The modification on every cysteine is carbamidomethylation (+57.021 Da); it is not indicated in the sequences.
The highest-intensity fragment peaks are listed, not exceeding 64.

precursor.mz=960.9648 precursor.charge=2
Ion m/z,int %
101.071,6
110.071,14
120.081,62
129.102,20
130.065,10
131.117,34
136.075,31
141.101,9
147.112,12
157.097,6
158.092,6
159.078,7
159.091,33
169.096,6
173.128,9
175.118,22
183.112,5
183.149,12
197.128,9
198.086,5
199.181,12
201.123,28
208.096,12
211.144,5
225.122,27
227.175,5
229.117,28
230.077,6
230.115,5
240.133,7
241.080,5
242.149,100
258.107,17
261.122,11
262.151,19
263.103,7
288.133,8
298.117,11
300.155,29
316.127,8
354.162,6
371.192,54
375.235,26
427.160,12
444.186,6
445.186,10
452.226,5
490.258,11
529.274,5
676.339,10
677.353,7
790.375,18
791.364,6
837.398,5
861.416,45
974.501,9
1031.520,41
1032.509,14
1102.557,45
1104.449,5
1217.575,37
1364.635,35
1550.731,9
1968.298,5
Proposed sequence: LQEWFDAGLANWDISR
Certainty: 0.99
Mods: none
Chemical formula: C88H125N23O26
Mass error: -0.8 ppm
Backbone bonds with an ion: 14 of 15
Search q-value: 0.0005
Order not shown by the fragments: L1-Q2
Identified fragments:
| m/z | ion |
|---|---|
| 242.149 | b2 |
| 120.081 | imm. F |
| 371.192 | b3 |
| 1102.557 | y10 |
| 861.416 | y7 |
| 1031.520 | y9 |
| 1217.575 | y11 |
| 1364.635 | y12 |
| 159.091 | imm. W |
| 229.117 | int(DI) |
| 201.123 | int(IS) |
| 225.122 | b2-NH3 |
| 375.235 | y3 |
| 175.118 | y1 |
| 262.151 | y2 |
| 790.375 | y6 |
| 258.107 | int(QE) |
| 490.258 | y4 |
| 298.117 | int(EW-H2O) |
| 676.339 | y5 |
| 173.128 | int(IS-CO) |
| 974.501 | y8 |
| 1550.731 | y13 |
| 316.127 | int(EW) |
| 288.133 | int(EW-CO) |
| 263.103 | int(FD) |
| 354.162 | b3-NH3 |
| 444.186 | int(QEW) |
| 101.071 | imm. Q |
| 158.092 | y1-NH3 |
| 183.112 | int(IS-H2O) |
| 230.115 | int(QE-CO) |

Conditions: The proteins had been digested by trypsin. MS/MS acquired on Q Exactive. The software merged each recognised isotope cluster into one peak at charge 1.